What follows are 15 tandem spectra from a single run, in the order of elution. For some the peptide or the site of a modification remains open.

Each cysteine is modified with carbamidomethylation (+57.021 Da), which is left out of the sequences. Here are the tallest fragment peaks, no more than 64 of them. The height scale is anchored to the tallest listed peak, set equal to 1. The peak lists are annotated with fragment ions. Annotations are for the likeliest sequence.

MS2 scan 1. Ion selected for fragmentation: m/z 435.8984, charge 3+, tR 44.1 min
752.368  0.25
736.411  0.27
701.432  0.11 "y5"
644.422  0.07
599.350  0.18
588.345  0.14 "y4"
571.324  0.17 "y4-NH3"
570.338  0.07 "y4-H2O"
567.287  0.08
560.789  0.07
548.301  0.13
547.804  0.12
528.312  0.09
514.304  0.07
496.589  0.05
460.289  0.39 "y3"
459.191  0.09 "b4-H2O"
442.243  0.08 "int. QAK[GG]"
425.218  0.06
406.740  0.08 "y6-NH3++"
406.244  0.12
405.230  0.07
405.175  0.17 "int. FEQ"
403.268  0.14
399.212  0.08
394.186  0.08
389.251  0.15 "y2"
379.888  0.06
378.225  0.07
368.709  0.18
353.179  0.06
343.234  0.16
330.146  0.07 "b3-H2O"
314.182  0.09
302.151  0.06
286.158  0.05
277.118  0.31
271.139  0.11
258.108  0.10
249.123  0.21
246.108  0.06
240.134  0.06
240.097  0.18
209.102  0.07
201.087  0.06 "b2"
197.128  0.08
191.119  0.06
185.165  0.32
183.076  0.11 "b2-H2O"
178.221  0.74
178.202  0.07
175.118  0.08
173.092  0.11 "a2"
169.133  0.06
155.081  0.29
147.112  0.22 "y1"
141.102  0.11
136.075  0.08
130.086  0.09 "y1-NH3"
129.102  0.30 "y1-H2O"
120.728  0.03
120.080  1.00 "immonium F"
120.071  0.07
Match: EAFEQLQAK[GG]K (almost certain, 99%)
Formula: C57H92N16O19 | Matched intensity: 37% | Bond coverage: 6 of 9 | Protein's organism: Homo sapiens

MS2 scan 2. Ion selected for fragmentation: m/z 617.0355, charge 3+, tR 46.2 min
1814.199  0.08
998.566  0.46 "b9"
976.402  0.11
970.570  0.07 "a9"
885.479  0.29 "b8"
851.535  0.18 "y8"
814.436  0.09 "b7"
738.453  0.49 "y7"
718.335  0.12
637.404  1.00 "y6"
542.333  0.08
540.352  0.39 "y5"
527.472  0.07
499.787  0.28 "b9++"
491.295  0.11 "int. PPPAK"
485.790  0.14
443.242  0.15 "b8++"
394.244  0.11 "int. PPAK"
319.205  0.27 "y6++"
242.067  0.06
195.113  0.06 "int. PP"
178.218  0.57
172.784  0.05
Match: GSK[GG]GKLEAIITPPPAKK (about even, 60%) / GSKGK[GG]LEAIITPPPAKK (less likely, 30%)
These differ only in where the modification sits.
Protein's organism: Homo sapiens

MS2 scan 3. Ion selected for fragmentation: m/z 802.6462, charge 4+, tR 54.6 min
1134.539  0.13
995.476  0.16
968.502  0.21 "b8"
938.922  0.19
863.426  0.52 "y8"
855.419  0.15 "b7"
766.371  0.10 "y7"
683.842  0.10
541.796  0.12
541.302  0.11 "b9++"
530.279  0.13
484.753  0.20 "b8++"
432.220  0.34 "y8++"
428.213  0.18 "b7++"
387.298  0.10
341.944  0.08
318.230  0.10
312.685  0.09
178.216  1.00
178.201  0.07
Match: KTHTCQVIIENVSK[GG]STSTSEPTTGCSLK (about even, 60%) / other (about even, 40%)

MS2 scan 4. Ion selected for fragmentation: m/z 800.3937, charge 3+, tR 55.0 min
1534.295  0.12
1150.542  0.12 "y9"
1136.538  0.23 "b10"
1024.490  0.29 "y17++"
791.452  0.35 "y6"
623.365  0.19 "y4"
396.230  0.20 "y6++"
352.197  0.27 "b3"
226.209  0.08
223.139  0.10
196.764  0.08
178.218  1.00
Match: TLHPLLEDGCIEDDPAPHK[GG]K (highly likely, 85%) / other (less likely, 15%)
Formula: C103H163N29O35S | Matched intensity: 54% | Bond coverage: 5 of 19 | Protein's organism: Homo sapiens

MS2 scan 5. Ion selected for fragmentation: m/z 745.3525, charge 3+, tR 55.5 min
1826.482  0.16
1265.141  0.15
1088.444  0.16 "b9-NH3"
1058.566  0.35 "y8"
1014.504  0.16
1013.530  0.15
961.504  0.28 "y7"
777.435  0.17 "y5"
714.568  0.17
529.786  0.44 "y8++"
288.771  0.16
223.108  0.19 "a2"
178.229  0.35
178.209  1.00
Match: SYLM[Oxidation]TNYESAPPSPQYK[GG]K (about even, 50%) / SYLM[Oxidation]TNYESAPPSPQYKK[GG] (less likely, 10%) / other (about even, 40%)
These differ only in where the modification sits.

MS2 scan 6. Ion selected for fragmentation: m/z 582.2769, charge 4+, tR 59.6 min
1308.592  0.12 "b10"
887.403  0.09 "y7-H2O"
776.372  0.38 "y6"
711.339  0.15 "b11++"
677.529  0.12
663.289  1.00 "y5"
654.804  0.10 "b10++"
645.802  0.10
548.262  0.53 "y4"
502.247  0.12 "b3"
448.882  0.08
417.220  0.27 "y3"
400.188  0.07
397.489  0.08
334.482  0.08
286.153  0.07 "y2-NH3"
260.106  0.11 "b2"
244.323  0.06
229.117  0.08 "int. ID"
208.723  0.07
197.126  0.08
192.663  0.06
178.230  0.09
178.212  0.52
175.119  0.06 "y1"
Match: MQK[GG]TDKTMTELEIDMNQR (highly likely, 85%) / MQKTDK[GG]TMTELEIDMNQR (less likely, 10%)
These differ only in where the modification sits.
Formula: C93H160N28O35S3 | Matched intensity: 69% | Bond coverage: 9 of 17 | Protein's organism: Homo sapiens

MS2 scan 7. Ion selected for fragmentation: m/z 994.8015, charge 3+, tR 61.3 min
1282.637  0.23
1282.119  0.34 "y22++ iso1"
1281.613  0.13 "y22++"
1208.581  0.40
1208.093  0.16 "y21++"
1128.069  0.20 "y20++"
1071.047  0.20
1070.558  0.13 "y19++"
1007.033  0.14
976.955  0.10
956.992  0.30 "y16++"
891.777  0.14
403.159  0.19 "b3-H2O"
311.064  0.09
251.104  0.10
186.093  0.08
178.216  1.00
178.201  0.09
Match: EYQFCDGAVSDDLSIHSK[GG]QIEGNKK (less likely, 25%) / EYQFCDGAVSDDLSIHSKQIEGNK[GG]K (less likely, 25%) / EYQFCDGAVSDDLSIHSKQIEGNKK[GG] (less likely, 10%) / other (about even, 40%)
These differ only in where the modification sits.

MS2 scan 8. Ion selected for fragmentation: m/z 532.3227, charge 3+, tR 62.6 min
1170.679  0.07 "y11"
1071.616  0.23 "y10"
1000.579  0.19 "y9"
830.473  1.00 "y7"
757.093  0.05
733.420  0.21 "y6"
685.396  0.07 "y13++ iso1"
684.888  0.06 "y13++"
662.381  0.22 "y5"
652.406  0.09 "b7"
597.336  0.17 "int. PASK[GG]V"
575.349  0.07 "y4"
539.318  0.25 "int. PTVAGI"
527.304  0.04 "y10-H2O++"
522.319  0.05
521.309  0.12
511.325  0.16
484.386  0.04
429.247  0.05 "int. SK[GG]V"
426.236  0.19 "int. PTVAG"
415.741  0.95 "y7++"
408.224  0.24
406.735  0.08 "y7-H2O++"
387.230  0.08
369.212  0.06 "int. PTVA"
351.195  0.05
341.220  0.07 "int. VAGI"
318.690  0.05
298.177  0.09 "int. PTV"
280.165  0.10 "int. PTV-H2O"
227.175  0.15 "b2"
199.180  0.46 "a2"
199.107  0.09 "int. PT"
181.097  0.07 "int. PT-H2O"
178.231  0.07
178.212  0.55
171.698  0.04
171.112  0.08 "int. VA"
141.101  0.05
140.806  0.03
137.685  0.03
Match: LLPTVAGIPASK[GG]VSK (about even, 50%) / LLPTVAGIPASKVSK[GG] (about even, 50%)
These differ only in where the modification sits.
Protein's organism: Homo sapiens

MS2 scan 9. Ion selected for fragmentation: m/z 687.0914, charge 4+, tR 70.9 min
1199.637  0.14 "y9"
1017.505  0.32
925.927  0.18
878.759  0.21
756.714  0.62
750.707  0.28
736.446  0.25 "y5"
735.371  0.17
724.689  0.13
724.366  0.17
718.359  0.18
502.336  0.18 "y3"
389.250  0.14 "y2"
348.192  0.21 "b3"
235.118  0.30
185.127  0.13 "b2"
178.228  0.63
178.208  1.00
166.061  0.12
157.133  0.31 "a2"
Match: LAYM[Oxidation]PHTFFIGDHANMFPHLK[GG]K (more likely than not, 70%) / LAYMPHTFFIGDHANM[Oxidation]FPHLK[GG]K (less likely, 15%)
These differ only in where the modification sits.
Protein's organism: Homo sapiens

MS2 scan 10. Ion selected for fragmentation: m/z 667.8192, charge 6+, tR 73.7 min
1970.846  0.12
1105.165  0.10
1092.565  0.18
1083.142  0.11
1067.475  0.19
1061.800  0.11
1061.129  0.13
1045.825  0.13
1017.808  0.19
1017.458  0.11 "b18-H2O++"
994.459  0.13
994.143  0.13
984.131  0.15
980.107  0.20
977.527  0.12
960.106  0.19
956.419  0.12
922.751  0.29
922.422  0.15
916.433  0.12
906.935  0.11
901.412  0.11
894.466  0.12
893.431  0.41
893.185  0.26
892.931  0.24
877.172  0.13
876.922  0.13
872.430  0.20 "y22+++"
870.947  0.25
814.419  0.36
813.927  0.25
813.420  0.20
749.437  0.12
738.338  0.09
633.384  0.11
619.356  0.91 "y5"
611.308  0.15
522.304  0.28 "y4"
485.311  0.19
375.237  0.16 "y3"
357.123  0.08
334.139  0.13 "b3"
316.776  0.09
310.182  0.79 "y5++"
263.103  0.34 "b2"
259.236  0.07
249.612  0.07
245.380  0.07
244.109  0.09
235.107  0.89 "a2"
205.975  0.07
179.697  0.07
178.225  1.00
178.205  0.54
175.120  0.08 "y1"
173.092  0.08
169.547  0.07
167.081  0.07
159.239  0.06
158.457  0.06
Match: DFATPSLHTSDQSPGK[GG]HMVTM[Oxidation]DGVREEDLAPFSLR (less likely, 35%) / DFATPSLHTSDQSPGK[GG]HM[Oxidation]VTMDGVREEDLAPFSLR (less likely, 25%) / other (about even, 40%)
These differ only in where the modification sits.

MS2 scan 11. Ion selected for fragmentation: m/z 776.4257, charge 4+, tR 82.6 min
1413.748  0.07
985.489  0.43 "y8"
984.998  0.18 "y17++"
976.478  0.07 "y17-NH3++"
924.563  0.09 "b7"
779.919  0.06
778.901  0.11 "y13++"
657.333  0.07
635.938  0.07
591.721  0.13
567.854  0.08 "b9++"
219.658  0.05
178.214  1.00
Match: K[GG]PFPLVKPLPGEEPLFTIPHTQEAFR (less likely, 30%) / KPFPLVK[GG]PLPGEEPLFTIPHTQEAFR (less likely, 30%) / other (about even, 40%)
These differ only in where the modification sits.

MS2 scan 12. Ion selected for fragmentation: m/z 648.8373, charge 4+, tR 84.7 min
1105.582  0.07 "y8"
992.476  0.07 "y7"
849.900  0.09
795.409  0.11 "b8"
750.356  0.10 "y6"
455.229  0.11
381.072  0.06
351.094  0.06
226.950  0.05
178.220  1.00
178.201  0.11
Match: KQPPSDAALTMLSFIK[GG]SNCTLR (about even, 50%) / K[GG]QPPSDAALTMLSFIKSNCTLR (less likely, 10%) / other (about even, 40%)
These differ only in where the modification sits.

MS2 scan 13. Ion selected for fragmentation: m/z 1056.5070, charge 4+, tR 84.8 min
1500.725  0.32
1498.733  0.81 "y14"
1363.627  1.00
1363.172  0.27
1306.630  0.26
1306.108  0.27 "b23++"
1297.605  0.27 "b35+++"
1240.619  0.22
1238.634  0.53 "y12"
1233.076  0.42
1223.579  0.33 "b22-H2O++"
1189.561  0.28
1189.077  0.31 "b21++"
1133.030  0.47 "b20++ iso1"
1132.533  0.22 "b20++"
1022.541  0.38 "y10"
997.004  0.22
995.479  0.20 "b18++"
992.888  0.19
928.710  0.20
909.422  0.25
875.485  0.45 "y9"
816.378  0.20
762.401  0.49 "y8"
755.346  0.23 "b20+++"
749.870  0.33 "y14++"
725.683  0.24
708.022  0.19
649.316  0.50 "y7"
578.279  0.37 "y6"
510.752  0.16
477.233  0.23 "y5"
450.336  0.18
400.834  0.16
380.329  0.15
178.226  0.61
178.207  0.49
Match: SNTTSK[GG]PSHLVDAHTAEVNCLSFNPYSEFILATGSADK (highly likely, 90%)
Formula: C182H280N50O64S | Matched intensity: 51% | Bond coverage: 13 of 37 | Protein's organism: Homo sapiens

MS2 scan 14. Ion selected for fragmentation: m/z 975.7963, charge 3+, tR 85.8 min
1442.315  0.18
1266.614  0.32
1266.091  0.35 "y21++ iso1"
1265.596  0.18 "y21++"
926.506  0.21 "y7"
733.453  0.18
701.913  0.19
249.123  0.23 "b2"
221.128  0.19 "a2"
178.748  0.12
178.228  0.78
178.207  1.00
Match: TFFPEYTHQLFGDDETAFGYK[GG]GLK (about even, 55%) / TFFPEYTHQLFGDDETAFGYKGLK[GG] (less likely, 5%) / other (about even, 40%)
These differ only in where the modification sits.

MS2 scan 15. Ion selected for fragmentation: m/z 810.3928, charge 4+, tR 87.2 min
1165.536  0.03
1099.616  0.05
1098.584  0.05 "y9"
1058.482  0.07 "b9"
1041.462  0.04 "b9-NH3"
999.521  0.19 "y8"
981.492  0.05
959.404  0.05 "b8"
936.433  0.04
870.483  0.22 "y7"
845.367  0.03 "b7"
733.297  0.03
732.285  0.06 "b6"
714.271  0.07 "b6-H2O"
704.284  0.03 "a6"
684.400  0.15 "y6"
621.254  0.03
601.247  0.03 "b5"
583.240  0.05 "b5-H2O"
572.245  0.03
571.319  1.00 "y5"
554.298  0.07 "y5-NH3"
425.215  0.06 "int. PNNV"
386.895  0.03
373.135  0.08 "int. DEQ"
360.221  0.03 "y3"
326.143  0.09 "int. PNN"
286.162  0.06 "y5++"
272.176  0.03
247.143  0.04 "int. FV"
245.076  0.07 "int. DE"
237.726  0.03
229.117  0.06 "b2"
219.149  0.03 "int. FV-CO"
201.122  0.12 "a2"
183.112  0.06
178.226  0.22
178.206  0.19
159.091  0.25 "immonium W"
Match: EVDEQMLNVQNK[GG]NSSYFVEWIPNNVK (highly likely, 90%)
Formula: C142H216N38O47S | Matched intensity: 78% | Bond coverage: 12 of 25

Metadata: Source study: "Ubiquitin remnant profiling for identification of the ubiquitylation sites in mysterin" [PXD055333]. Biological source: Homo sapiens. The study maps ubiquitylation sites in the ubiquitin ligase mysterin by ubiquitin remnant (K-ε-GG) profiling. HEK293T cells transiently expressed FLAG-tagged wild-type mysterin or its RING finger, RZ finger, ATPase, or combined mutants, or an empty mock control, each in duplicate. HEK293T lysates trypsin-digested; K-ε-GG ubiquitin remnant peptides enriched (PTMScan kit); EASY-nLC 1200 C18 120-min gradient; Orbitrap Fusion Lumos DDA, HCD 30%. Sample details: strain: HEK293T; material: cells; genotype: mysterin ATPase mutant (K2426A/K2775A) overexpression; extract: K-ε-GG ubiquitin remnant peptide enrichment. Digest: trypsin. Spectra from Orbitrap Fusion Lumos, fragmentation method HCD.